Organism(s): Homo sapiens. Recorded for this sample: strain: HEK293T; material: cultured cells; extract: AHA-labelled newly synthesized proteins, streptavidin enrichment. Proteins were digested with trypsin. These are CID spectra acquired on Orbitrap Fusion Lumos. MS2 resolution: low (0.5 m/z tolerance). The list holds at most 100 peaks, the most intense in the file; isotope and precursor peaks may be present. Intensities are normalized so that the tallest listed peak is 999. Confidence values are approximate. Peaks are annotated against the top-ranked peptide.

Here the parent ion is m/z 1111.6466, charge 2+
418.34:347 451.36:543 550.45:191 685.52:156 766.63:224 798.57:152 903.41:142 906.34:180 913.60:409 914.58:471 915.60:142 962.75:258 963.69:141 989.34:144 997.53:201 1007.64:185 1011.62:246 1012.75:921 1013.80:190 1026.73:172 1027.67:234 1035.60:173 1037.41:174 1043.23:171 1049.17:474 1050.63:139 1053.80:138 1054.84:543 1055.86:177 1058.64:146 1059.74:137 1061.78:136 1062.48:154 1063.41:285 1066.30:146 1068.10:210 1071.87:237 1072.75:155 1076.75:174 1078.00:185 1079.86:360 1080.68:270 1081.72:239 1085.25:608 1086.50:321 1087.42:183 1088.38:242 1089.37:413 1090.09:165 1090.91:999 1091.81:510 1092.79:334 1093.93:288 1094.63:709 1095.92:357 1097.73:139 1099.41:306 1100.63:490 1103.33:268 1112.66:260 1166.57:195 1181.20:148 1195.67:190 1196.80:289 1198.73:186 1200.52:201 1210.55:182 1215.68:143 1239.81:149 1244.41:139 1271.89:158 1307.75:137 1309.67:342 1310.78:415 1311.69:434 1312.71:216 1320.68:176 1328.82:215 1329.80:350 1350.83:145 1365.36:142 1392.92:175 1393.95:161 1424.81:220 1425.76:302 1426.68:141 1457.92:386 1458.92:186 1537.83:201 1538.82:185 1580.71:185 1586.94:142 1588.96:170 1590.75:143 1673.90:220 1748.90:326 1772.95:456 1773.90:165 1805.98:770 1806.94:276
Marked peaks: 451.36 y1 +K[+304.2071] | 550.45 y2 +V | 766.63 y4 +SE | 1007.64 y6 +LQ | 1195.67 y8 +ST | 1309.67 y9 +N | 1424.81 y10 +D | 1537.83 y11 +L | 418.34 b1 +[+304.2071]-I | 685.52 b4 +GPI | 798.57 b5 +L | 913.60 b6 +D | 1027.67 b7 +N | 1215.68 b9 +ST | 1328.82 b10 +L | 1097.73 b8-NH3 | 1198.73 b9-NH3 | 1310.78 b10-H2O | 1538.82 y11 isotope
Likeliest peptide: [+304.2071]-IGPILDNSTLQSEVK[+304.2071]
Match probability: 99%
Modifications: a TMTpro tag on the N-terminus and a TMTpro tag on K15 | Molecular formula: C86[13C]14H170N20[15N]4O31 | Monoisotopic mass: 2221.2815 Da | Error: -1.3 ppm | Bond coverage: 10 of 14 | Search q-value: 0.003 | From protein: Serine/threonine-protein phosphatase 2A 65 kDa regulatory subunit A alpha isoform (PPP2R1A, P30153) | Position in protein: 547-561 | Precursor neutral mass: 2221.279 Da